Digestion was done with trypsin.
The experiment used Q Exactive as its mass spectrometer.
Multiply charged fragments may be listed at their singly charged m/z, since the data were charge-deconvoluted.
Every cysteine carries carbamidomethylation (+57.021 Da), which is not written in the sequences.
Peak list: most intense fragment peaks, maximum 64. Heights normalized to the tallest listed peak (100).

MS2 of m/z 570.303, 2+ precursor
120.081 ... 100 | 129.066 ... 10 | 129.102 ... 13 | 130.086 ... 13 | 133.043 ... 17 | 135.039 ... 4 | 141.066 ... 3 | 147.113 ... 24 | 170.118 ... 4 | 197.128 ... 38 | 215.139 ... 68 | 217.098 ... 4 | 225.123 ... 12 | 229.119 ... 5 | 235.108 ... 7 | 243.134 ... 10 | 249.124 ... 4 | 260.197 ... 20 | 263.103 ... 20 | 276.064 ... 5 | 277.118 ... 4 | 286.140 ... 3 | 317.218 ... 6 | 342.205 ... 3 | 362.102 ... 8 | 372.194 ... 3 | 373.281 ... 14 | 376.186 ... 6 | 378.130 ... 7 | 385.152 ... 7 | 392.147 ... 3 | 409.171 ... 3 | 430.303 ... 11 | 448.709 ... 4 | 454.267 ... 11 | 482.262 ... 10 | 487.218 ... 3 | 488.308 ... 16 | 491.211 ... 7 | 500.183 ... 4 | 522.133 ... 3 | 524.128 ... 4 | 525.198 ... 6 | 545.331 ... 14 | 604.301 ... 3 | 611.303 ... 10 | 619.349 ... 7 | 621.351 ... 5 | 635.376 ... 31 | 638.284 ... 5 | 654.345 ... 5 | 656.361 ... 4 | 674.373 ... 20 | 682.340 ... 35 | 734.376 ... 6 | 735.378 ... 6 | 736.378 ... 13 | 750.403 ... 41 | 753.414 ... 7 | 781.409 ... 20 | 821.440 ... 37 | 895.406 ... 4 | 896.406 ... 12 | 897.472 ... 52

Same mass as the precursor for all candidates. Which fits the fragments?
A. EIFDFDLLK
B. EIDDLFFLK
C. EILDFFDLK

Option A: EIFDFDLLK. How many b and y ions match? 8 for A, 4 for B and 4 for C.

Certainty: very high
Assignments:
y1+ 147.113
y2+ 260.197
y3+ 373.281
y4+ 488.308
y5+ 635.376
y6+ 750.403
y7+ 897.472
b2+ 243.134
y1-H2O+ 129.102
y1-NH3+ 130.086
b2-H2O+ 225.123
b3-H2O+ 372.194
b4-H2O+ 487.218
a2+ 215.139
DL internal 229.119
FD-CO internal 235.108
FD internal 263.103
DLL internal 342.205
IFD internal 376.186
DFD internal 378.130
DFDL internal 491.211
FDFD internal 525.198
F immonium 120.081